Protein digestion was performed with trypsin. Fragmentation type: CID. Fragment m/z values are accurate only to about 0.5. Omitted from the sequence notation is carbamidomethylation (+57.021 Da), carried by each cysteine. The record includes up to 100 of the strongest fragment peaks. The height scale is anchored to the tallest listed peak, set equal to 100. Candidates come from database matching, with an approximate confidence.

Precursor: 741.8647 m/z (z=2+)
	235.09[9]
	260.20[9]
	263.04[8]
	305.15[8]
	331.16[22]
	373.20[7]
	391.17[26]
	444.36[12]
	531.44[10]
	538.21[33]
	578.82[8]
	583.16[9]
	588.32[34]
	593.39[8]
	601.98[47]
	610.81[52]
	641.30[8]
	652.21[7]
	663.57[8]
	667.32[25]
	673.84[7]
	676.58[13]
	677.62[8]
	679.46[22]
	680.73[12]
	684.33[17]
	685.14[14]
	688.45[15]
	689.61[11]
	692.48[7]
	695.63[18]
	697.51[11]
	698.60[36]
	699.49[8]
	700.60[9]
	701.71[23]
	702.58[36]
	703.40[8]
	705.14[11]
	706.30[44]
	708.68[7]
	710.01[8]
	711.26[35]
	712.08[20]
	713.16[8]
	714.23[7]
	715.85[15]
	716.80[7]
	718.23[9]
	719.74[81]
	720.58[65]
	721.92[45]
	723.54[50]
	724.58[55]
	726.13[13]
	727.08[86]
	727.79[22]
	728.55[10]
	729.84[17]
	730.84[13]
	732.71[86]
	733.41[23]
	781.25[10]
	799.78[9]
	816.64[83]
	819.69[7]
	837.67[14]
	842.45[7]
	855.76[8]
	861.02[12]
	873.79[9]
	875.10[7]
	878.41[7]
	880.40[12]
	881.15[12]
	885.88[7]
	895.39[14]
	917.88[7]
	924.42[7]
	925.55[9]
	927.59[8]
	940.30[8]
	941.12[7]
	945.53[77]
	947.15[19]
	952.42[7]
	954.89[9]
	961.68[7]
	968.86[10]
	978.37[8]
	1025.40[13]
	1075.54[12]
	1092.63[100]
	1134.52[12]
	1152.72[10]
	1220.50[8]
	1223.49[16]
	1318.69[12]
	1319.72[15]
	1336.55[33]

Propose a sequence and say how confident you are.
{"DFQFENNGSLAIK": "99%"}

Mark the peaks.
260.20 (y2 +IK) | 331.16 (y3 +A) | 444.36 (y4 +L) | 531.44 (y5 +S) | 588.32 (y6 +G) | 702.58 (y7 +N) | 816.64 (y8 +N) | 945.53 (y9 +E) | 1092.63 (y10 +F) | 1220.50 (y11 +Q) | 610.81 (y11++) | 263.04 (b2 +DF) | 391.17 (b3 +Q) | 538.21 (b4 +F) | 667.32 (b5 +E) | 781.25 (b6 +N) | 895.39 (b7 +N) | 952.42 (b8 +G) | 1223.49 (b11 +SLA) | 1336.55 (b12 +I) | 927.59 (y9-H2O) | 1075.54 (y10-NH3) | 373.20 (b3-H2O) | 878.41 (b7-NH3) | 1134.52 (b10-H2O) | 1318.69 (b12-H2O) | 235.09 (a2) | 924.42 (a8) | 684.33 (y12++ or y7-H2O) | 732.71 (precursor-H2O++) | 703.40 (y7 iso1)

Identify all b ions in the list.
b2, b3, b4, b5, b6, b7, b8, b11 and b12.

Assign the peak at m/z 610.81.
For m/z 610.81, the assignment is y11++: the last 11 residues (QFENNGSLAIK), charge 2+.

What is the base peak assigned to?
The identity of the m/z 1092.63 peak is y10: the last 10 residues (FENNGSLAIK), charge 1+.

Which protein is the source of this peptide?
Major biofilm matrix component (tasA, P54507), residues 69 to 81.